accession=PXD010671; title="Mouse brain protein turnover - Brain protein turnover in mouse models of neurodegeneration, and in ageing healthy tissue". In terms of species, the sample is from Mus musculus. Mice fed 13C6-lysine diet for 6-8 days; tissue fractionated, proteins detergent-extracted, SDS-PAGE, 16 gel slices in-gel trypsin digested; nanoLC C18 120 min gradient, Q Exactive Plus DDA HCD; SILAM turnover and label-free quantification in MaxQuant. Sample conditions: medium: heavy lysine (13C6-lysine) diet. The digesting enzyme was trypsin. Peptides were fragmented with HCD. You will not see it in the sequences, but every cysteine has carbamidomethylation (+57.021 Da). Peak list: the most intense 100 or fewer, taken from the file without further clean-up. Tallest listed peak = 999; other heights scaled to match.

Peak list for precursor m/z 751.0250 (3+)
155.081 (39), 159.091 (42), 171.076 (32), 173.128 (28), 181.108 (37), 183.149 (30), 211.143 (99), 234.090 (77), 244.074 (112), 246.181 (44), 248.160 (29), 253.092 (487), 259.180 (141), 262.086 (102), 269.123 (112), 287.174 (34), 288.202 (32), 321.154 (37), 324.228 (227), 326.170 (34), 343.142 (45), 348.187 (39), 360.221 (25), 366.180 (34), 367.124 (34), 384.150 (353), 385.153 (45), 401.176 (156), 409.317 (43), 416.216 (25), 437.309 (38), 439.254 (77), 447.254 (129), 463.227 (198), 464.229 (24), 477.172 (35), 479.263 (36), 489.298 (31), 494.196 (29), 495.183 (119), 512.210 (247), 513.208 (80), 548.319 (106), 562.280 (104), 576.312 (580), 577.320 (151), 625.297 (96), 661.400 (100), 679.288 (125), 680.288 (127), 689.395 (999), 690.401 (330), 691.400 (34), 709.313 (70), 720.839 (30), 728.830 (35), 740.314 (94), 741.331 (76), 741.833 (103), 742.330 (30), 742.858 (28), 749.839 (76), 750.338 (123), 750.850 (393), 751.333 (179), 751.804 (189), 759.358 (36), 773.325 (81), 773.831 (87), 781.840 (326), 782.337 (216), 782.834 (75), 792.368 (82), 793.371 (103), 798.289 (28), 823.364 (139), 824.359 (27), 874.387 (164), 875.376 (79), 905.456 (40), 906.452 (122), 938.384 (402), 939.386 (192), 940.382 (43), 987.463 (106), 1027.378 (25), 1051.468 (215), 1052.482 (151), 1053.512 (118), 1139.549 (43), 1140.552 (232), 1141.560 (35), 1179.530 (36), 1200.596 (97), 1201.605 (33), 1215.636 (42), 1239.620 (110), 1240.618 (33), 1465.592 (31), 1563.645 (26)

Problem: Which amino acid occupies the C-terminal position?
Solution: It is lysine (K).

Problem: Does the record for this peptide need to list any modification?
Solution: Yes. Modification list: oxidation on M15.

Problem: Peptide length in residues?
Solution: Its length is 20 residues.

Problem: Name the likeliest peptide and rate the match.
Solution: {"HDPLLIPGNDQIDNM[+15.9949]DSNVK": 0.99}

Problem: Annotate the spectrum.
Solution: 246.181 is y2; 360.221 is y3; 447.254 is y4; 562.280 is y5; 709.313 is y6; 823.364 is y7; 938.384 is y8; 1051.468 is y9; 1179.530 is y10; 781.840 is y14 2+; 253.092 is b2; 463.227 is b4; 576.312 is b5; 689.395 is b6; 479.263 is b9 2+; 1200.596 is b11; 759.358 is y7-CH4SO; 874.387 is y8-CH4SO; 987.463 is y9-CH4SO; 749.839 is y14-CH4SO 2+; 773.325 is y14-NH3 2+; 548.319 is a5; 661.400 is a6; 155.081 is internal PG; 183.149 is internal PL-CO; 211.143 is internal PL; 269.123 is internal PGN; 324.228 is internal PLL; 326.170 is internal DPL; 384.150 is internal PGND; 437.309 is internal PLLI; 439.254 is internal DPLL; 512.210 is internal PGNDQ; 385.153 is internal PGND iso1; 464.229 is b4 iso1; 513.208 is internal PGNDQ iso1; 577.320 is b5 iso1; 690.401 is b6 iso1; 691.400 is b6 iso2; 750.338 is y14-CH4SO 2+ iso1; 773.831 is y14-NH3 2+ iso1; 782.337 is y14 2+ iso1; 782.834 is y14 2+ iso2; 939.386 is y8 iso1; 940.382 is y8 iso2; 1201.605 is b11 iso1
Probably mixed in: CTVSFLLSEDGSGK (2+, m/z 750.36): 262.086 is b2; 348.187 is y4; 679.288 is y7; 792.368 is y8; 905.456 is y9; 1139.549 is y11